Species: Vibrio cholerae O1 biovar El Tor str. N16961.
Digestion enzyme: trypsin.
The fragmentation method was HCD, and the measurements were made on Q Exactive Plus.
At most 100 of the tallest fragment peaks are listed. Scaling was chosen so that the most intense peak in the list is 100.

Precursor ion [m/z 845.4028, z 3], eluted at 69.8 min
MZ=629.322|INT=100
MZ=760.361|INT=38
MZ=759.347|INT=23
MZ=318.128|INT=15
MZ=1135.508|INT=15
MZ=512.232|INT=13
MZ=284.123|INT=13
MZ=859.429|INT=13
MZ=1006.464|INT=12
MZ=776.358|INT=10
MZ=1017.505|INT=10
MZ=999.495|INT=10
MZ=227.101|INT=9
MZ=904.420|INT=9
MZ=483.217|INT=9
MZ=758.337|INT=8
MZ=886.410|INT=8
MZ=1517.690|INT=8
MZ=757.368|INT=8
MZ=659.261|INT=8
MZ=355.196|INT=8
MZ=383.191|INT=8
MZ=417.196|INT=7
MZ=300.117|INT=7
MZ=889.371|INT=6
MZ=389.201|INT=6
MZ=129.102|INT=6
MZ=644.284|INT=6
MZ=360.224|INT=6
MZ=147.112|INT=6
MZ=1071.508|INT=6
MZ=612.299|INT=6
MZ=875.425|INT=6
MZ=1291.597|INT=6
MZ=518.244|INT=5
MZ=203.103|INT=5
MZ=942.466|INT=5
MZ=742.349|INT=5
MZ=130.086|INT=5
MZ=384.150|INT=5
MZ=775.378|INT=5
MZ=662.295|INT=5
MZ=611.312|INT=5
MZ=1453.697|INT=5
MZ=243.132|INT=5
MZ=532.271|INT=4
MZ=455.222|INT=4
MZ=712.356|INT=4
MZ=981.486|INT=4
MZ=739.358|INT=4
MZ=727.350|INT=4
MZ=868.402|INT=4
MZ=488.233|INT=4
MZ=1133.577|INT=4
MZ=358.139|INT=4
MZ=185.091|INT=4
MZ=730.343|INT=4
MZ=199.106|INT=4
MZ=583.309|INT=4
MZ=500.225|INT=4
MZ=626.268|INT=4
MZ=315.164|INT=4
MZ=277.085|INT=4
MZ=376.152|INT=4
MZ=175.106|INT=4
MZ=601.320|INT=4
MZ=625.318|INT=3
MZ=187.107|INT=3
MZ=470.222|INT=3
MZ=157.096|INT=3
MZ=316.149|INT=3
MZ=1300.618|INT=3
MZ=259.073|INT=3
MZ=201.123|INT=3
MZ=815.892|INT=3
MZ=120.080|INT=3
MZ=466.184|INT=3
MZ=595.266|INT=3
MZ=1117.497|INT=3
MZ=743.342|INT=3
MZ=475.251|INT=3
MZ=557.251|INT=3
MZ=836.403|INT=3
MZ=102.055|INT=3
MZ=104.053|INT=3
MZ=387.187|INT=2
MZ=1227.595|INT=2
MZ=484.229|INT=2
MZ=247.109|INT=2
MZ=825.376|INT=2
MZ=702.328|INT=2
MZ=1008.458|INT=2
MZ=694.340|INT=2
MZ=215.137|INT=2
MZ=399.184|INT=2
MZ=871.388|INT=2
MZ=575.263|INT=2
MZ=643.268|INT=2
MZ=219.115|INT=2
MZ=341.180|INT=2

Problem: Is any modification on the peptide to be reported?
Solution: Yes, as follows: oxidation on M16.

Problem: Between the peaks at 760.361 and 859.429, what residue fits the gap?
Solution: The spacing of 99.068 matches valine (V), whose residue mass is 99.068.

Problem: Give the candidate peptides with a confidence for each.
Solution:
  TTDVTGSIELPEGVEM(+15.99)VMPGDNVK (confidence 0.98)

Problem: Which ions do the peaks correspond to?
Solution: 102.055 immonium E, 104.053 immonium M, 129.102 y1-H2O, 130.086 y1-NH3, 147.112 y1, 157.096 int(GV), 175.106 a2, 185.091 b2-H2O, 199.106 int(PE-CO), 201.123 int(VT), 203.103 b2, 215.137 int(IE-CO), 219.115 int(M(+15.99)V-CO), 227.101 int(PE), 243.132 int(IE), 247.109 int(M(+15.99)V), 259.073 int(EM(+15.99)-H2O), 277.085 int(EM(+15.99)), 284.123 int(PEG), 300.117 b3-H2O, 315.164 y6++, 316.149 int(TDV), 318.128 b3, 358.139 int(VEM(+15.99)-H2O), 360.224 y3, 376.152 int(VEM(+15.99)), 383.191 int(PEGV), 384.150 int(PGDN), 387.187 int(GSIE), 389.201 a4, 399.184 b4-H2O, 417.196 b4, 475.251 y4, 483.217 int(PGDNV), 512.232 int(PEGVE), 518.244 b5, 532.271 y5, 557.251 b6-H2O, 575.263 b6, 611.312 y6-H2O, 612.299 y6-NH3, 629.322 y6, 644.284 b7-H2O, 662.295 b7, 727.350 y14-CH4SO++, 742.349 y7-H2O, 743.342 y7-NH3, 757.368 b8-H2O, 759.347 y14++, 760.361 y7, 775.378 b8, 815.892 y15++, 859.429 y8, 886.410 b9-H2O, 904.420 b9, 942.466 y9-CH4SO, 999.495 b10-H2O, 1006.464 y9, 1017.505 b10, 1071.508 y10-CH4SO, 1117.497 y10-H2O, 1135.508 y10, 1227.595 y12-CH4SO, 1291.597 y12, 1300.618 b13, 1453.697 y14-CH4SO, 1517.690 y14

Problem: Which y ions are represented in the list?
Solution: y1, y3, y4, y5, y6, y7, y8, y9, y10, y12, y14 and y15.

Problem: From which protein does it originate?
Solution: Elongation factor Tu-A (tufA, Q9KV37), residues 335 to 358 (shared; other genes: 1).